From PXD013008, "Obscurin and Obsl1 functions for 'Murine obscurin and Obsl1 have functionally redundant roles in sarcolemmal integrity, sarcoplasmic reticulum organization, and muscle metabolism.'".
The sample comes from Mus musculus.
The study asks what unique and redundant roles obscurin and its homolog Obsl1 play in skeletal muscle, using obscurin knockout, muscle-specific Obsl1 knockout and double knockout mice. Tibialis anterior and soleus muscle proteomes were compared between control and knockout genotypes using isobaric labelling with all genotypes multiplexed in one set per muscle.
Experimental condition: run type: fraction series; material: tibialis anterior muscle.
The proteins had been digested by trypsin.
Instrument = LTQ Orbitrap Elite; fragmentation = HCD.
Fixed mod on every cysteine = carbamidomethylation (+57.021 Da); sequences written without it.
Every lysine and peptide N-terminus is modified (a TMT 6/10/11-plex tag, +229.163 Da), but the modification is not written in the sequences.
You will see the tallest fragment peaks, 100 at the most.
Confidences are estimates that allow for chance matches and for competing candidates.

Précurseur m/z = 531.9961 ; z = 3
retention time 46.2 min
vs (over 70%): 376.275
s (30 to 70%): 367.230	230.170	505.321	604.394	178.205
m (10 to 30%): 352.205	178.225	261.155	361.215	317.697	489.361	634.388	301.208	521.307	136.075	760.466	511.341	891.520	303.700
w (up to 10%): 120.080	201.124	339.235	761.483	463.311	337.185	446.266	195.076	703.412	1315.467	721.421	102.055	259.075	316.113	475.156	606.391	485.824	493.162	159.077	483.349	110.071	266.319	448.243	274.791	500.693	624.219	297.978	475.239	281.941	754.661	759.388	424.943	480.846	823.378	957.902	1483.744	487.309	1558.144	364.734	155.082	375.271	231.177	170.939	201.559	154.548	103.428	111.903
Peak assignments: 102.055 (imm E); 110.071 (imm H); 155.082 (int(PG)); 201.124 (int(LS)); 230.170 (intact tag); 261.155 (b3++); 317.697 (b4++); 339.235 (a1); 352.205 (b5-H2O++); 361.215 (b5++); 367.230 (b1); 376.275 (y1); 446.266 (b7++); 487.309 (y2-H2O); 505.321 (y2); 521.307 (b3); 604.394 (y3); 606.391 (a4); 634.388 (b4); 703.412 (b5-H2O); 721.421 (b5); 760.466 (y5); 891.520 (b7)
Call: HPGLSIGVVEK (very strong, 99%)
Mods: only the fixed ones | Calculated mass: 1592.9656 Da | Matched intensity: 60% | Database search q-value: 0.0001 | Protein: L-2-hydroxyglutarate dehydrogenase, mitochondrial (L2hgdh, Q91YP0) | Taxon: Mus musculus